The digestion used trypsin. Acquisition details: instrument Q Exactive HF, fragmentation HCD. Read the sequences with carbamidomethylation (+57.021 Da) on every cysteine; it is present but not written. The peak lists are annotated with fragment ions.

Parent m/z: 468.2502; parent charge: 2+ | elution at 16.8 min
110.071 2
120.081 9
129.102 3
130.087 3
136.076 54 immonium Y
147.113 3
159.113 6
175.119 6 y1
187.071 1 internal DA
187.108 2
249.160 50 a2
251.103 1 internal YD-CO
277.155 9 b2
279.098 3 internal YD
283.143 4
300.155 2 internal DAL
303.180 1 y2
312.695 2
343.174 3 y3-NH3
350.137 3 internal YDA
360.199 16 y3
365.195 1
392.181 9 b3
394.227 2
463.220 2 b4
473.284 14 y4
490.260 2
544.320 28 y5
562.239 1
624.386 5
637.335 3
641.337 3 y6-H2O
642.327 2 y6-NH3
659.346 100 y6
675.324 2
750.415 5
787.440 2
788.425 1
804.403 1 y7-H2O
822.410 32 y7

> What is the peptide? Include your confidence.
LYDALGQR
Assignment confidence: almost certain
Other candidates: none close